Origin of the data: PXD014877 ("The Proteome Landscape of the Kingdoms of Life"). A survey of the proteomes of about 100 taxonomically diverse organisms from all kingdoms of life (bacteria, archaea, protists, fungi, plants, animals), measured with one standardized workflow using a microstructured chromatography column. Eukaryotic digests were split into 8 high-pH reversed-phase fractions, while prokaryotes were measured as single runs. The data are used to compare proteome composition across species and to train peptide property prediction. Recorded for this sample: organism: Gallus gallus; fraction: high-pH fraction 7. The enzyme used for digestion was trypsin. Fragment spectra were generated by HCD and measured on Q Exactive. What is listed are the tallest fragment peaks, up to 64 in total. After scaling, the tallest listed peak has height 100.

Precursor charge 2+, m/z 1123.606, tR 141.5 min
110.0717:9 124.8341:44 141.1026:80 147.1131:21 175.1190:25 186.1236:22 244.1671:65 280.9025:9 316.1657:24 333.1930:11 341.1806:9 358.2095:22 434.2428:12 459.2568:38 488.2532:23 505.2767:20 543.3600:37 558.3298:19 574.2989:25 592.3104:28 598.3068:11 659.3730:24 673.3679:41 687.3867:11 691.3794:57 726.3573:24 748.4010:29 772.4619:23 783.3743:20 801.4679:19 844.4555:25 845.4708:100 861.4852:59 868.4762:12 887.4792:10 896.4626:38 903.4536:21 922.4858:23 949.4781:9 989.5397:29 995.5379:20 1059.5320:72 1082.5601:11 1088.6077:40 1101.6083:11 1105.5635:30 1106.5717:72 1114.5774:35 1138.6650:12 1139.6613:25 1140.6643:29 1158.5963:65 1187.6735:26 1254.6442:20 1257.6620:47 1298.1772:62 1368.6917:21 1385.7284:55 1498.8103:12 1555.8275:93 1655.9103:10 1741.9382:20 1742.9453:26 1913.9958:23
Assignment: [+57.0215]-KFTASVGIQVVGDDLTVTNPK
Estimated probability: 80%
Alternative assignments: K[+57.0215]FTASVGIQVVGDDLTVTNPK (prob. 10%)
Species: Gallus gallus
Observed mass: 2245.197 Da
Labelled peaks (top candidate): y15 1555.8275; y10 1059.5320; y2 244.1671; y11 1158.5963; b8 861.4852; b6 691.3794; y13 1385.7284; y12 1257.6620; b6-H2O 673.3679; b10 1088.6077; y4 459.2568; b7 748.4010; b9 989.5397; b5 592.3104; y17 M+1 1742.9453; b11 1187.6735; b5-H2O 574.2989; b8-NH3 844.4555; b2-NH3 316.1657; y6 659.3730; y7 772.4619; b4-NH3 488.2532; b1 186.1236; y3 358.2095; y13-NH3 1368.6917; y1 147.1131; b4 505.2767; y17 1741.9382; y5 558.3298; y14 1498.8103; b3 434.2428; b2 333.1930; y8 887.4792; y3-NH3 341.1806